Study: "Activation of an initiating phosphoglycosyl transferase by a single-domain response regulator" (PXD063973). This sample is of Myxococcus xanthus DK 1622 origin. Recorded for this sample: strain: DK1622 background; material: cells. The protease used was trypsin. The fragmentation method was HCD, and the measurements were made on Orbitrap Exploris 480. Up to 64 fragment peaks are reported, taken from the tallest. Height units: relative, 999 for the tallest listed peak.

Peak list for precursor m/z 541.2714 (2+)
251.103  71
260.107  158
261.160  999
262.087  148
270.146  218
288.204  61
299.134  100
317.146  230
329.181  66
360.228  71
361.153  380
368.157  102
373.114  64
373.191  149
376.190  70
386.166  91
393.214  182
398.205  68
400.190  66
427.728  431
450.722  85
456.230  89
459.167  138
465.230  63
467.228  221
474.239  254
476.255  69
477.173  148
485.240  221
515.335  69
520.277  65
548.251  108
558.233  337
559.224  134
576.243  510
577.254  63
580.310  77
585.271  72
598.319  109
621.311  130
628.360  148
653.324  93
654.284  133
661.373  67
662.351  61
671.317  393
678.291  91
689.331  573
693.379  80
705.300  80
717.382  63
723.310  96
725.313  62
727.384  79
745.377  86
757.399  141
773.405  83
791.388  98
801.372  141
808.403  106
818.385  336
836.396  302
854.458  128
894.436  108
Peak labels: y3 = 393.214, b3 = 317.146, b4 = 477.173, b5 = 576.243, b6 = 689.331, b7 = 836.396, y3-17 = 376.190, b3-18 = 299.134, b4-18 = 459.167, b5-18 = 558.233, b5-17 = 559.224, b6-18 = 671.317, b7-18 = 818.385, a5 = 548.251, a7 = 808.403, VIF internal = 360.228, TC(cam)V internal = 361.153, C(cam)VI internal = 373.191, TC(cam)VI internal = 474.239
Top hit: SQTC(cam)VIFIN (confidence 0.95)
PTMs: carbamidomethylation on C4
Error: +0.8 ppm
Matched intensity: 44%
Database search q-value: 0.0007
Observed mass: 1080.528 Da
Peptide ends: one end was not made by the enzyme